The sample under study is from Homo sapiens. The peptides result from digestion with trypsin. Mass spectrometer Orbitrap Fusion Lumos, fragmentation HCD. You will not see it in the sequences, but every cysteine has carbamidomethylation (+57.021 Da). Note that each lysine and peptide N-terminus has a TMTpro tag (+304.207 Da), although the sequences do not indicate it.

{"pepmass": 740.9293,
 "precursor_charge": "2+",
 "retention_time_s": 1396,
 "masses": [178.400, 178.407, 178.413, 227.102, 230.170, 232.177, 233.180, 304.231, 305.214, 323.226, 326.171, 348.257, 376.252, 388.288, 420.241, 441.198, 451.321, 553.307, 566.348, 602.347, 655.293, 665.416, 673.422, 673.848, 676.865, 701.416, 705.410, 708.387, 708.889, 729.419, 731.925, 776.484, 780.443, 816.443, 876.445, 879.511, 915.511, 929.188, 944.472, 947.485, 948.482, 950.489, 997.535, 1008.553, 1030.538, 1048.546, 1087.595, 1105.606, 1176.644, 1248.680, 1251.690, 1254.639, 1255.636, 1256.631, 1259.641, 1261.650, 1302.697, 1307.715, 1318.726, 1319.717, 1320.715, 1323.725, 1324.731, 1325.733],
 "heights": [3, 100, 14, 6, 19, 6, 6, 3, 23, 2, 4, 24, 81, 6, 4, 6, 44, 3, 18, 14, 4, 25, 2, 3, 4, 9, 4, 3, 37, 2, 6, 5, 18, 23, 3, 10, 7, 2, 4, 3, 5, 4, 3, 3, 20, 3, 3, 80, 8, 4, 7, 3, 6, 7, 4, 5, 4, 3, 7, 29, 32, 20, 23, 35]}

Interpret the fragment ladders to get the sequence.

With a charge of 2+, the precursor at m/z 740.9293 amounts to 1479.844 Da as a neutral molecule.

y ladder as read from the C-terminus, with water plus a proton (19.018) as the base:
y1 451.321: +432.303 = K(+304.21)
y2 566.348: +115.027 = D
y3 665.416: +99.068 = V
y4 780.443: +115.027 = D
y5 879.511: +99.068 = V
y6 1008.553: +129.042 = a mass that would fit E
y7 1105.606: +97.053 = P
Intact peptide (MH+) less the final y ion: 375.25 = A with the terminal +304.21

b series (read from the N-terminus; start 1.007, a proton):
b1 376.252: +375.245 = A with the terminal +304.21
b3 602.347: +226.095 = tentatively E + P, order unknown
b4 701.416: +99.069 = V
b5 816.443: +115.027 = D
b6 915.511: +99.068 = V
b7 1030.538: +115.027 = D
Delta mass, final b ion to full peptide (MH+ minus water): 432.30 = K(+304.21)

What the steps support is AP[129.042]VDVDK; they leave the rest open.

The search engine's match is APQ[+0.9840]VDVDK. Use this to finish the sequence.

129.042 Da is Q[+0.9840], whose residues add up to 129.043.
Calculated mass 1479.843 Da; observed 1479.844 Da.

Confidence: 99%
Fragment assignments:
227.10: internal-PQ[+0.9840]
305.21: intact tag
326.17: internal-PQ[+0.9840]V
348.26: a1
376.25: b1
441.20: internal-PQ[+0.9840]VD
451.32: y1
553.31: y7++
566.35: y2
602.35: b3
655.29: internal-PQ[+0.9840]VDVD
665.42: y3
673.42: a4
701.42: b4
731.93: parent-H2O++
780.44: y4
816.44: b5
879.51: y5
915.51: b6
1008.55: y6
1030.54: b7
1087.60: y7-H2O
1105.61: y7